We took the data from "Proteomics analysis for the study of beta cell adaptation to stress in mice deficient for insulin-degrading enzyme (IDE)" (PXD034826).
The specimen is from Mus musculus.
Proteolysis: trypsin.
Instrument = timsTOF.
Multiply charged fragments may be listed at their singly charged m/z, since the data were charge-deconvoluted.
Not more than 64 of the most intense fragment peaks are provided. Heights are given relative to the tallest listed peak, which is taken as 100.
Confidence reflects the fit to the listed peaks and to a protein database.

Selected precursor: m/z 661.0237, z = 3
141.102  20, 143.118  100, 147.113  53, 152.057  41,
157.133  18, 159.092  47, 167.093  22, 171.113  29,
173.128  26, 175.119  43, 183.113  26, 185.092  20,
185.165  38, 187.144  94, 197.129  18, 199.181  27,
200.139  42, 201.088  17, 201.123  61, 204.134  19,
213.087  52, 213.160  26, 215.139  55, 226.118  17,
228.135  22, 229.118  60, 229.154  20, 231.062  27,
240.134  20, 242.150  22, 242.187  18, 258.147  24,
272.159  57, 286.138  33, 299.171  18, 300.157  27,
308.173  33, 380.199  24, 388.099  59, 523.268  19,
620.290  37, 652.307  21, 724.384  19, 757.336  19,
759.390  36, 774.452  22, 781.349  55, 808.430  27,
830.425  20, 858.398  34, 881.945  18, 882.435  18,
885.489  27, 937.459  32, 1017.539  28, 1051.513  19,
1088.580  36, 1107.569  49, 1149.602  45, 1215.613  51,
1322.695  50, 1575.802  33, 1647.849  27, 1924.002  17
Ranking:
1) GLQKEEIVLLTHGDSVDK [probable]
Calculated mass: 1980.0528 Da | Error: -1.8 ppm | Matched intensity: 14% | Backbone bonds with an ion: 6 of 17 | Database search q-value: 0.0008 | Protein match: GMP synthase [glutamine-hydrolyzing] (Gmps, Q3THK7) | Taxon: Mus musculus | Measured neutral mass: 1980.049 Da | Order taken from the database: G1-L2, K4-L10, G13-D17
Peaks accounted for: 143.118: a2 | 147.113: y1 | 171.113: b2 | 299.171: b3 | 620.290: y6 | 757.336: y7 | 858.398: y8